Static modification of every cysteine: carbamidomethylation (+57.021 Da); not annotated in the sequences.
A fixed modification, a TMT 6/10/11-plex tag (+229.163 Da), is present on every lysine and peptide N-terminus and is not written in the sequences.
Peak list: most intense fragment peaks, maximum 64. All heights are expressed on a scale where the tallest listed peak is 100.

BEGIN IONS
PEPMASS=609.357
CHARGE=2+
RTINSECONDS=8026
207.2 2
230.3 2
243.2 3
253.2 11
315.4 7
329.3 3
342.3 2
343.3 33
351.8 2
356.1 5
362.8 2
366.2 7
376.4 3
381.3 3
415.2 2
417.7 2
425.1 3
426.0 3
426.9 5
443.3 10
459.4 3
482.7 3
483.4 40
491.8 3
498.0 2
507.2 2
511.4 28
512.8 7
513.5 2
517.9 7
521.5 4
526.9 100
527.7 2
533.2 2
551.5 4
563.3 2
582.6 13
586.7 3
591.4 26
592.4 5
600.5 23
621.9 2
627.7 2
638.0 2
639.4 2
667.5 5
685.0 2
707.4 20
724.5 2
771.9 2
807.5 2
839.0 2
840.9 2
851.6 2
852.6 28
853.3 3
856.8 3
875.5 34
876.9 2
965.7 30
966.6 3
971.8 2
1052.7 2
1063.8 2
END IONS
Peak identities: 253.2: y2; 366.2: y3; 707.4: y7; 875.5: y9; 343.3: b1; 511.4: b3; 667.5: b5; 724.5: b6; 852.6: b7; 965.7: b8; 1052.7: b9; 591.4: y6-NH3; 315.4: a1; 483.4: a3; 600.5: parent-H2O^2+; 592.4: y6-NH3 iso1; 966.6: b8 iso1
Best hit: LPAVGGQLSF
Conf.: 99%
Theoretical neutral mass: 1216.7019 Da; Bond coverage: 7 of 9; Protein's organism: Mus musculus; Observed mass: 1216.699 Da; Peptide ends: one end was not made by the enzyme

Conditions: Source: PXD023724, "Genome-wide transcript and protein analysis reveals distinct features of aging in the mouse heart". Taxon: Mus musculus. Experimental condition: strain: Diversity Outbred; material: heart; mixed in run: 10 mice of ages 6, 12 and 18 months, both sexes. Proteins were proteolysed with trypsin. Acquisition: CID on Orbitrap Fusion. Fragments were measured at unit resolution, so match them within 0.5 m/z.